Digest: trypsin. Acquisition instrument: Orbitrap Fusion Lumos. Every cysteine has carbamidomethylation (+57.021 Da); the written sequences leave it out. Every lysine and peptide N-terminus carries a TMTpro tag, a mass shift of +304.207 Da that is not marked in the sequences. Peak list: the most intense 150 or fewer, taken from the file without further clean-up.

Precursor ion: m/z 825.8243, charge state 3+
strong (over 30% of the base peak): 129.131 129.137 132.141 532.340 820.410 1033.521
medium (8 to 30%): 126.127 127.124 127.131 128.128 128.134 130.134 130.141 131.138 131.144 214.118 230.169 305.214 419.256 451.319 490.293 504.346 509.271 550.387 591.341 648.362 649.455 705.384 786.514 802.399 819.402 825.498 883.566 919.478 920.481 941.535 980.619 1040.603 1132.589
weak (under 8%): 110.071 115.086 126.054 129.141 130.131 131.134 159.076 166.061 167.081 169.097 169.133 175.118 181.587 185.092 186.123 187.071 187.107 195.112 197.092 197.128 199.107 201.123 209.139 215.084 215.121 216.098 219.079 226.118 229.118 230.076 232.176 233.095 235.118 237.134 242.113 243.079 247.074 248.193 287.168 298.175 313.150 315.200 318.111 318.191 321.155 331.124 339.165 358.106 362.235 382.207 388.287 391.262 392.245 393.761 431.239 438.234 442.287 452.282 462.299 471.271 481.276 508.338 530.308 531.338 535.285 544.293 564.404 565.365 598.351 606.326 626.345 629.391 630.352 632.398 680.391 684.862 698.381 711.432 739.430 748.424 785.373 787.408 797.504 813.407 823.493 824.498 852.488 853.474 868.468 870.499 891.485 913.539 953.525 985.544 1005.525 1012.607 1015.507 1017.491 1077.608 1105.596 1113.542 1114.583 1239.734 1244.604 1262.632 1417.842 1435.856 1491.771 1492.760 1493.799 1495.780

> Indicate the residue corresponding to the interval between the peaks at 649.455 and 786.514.
They sit 137.059 apart, and that matches histidine (H) (residue mass 137.059).

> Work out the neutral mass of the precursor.
It is 2474.451 Da, since (m/z − 1.00728) × 3 gives that value.

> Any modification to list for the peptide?
No modifications to list.

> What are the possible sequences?
NLPPSGAVPVTGTPPHVVK, 0.99

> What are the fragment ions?
110.07: immonium H
126.13: reporter
127.12: reporter
127.13: reporter
128.13: reporter
128.13: reporter
129.13: reporter
129.14: reporter
129.14: reporter
130.13: reporter
130.13: reporter
130.14: reporter
131.13: reporter
131.14: reporter
131.14: reporter
132.14: reporter
216.10: internal-SGA
242.11: internal-PSG
298.18: internal-PVT
305.21: cleaved tag
313.15: internal-PSGA
339.17: internal-PPSG
391.26: a1
393.76: y4(2+)
419.26: b1
431.24: internal-PPHV
442.29: y5(2+)
451.32: y1
504.35: a2
509.27: internal-PPSGAV
530.31: internal-PPHVV
532.34: b2
550.39: y2
629.39: b3
649.46: y3
786.51: y4
852.49: b6-H2O
853.47: b6-NH3
870.50: b6
883.57: y5
913.54: a7
941.54: b7
980.62: y6
1012.61: a8
1040.60: b8
1239.73: y9
1417.84: y11-H2O
1435.86: y11